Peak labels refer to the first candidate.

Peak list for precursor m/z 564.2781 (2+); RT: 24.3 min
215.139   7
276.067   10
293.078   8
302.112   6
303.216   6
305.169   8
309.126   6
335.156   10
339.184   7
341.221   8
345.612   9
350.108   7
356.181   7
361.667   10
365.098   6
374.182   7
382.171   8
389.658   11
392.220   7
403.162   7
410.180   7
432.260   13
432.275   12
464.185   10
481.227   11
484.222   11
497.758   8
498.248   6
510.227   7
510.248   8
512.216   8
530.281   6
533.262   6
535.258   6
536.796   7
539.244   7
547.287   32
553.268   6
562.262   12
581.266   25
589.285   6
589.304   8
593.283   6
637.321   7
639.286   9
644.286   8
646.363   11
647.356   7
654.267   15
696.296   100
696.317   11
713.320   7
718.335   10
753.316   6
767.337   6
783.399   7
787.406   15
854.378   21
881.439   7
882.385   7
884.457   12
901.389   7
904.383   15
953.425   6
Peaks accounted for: 432.26 is y(3) | 464.19 is b(4)-H2O | 497.76 is y(8)-H2O++ | 498.25 is y(8)-NH3++ | 547.29 is y(4) | 581.27 is b(5) | 646.36 is y(5) | 696.30 is b(6) | 783.40 is y(6) | 854.38 is a(7) | 882.39 is b(7) | 884.46 is y(7)
Candidate: DQTHVDWVK (secure)
Calculated monoisotopic mass: 1126.5407 Da
Precursor error: +0.8 ppm
Matched intensity: 37%
Cleavages seen: 6 of 8
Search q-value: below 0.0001
Protein: Adenylyl cyclase-associated protein (cap1, A0A8C9XIH5)
Measured neutral mass: 1126.542 Da
Order not fixed by the main ion series: D1-Q2, V8-K9

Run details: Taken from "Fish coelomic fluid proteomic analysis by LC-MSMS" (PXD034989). The protein sample was treated with trypsin for digestion. Acquisition instrument: timsTOF Pro.